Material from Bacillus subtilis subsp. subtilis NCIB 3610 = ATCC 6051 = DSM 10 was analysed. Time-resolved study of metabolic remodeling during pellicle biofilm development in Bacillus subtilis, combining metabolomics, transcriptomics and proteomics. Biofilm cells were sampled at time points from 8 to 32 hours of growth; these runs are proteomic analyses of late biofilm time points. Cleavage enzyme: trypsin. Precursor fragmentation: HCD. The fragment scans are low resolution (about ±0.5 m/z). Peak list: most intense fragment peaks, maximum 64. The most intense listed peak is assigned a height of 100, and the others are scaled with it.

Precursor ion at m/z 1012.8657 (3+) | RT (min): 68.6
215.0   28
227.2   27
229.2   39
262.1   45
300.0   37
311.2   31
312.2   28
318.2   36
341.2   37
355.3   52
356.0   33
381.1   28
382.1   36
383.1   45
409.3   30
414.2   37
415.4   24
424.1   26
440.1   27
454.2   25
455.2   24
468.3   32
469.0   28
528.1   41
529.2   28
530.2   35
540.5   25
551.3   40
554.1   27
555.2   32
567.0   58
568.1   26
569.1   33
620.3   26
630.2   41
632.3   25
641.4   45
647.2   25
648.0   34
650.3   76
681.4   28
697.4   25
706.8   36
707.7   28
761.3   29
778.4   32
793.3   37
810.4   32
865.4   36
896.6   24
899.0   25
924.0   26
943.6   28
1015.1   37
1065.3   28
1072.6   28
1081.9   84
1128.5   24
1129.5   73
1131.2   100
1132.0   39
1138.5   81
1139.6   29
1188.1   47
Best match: ILQLVNQPENNVFNGDIGEITSIFYAK, very likely, 90%
PTMs: none | Formula: C138H214N34O43 | Monoisotopic mass: 3035.5604 Da | Bond coverage: 9 of 26 | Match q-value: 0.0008 | Protein: ATP-dependent RecD2 DNA helicase (recD2, O34481) | Position in protein: 625-651 | Taxon: Bacillus subtilis | Order not shown by the fragments: V5-N6, Q7-N11, V12-I17, G18-S22, Y25-K27
Peaks accounted for:
ion	m/z
b2	227.2
b3	355.3
y3	381.1
b4	468.3
y4	528.1
b11++	632.3
y5	641.4
b6	681.4
y10	1128.5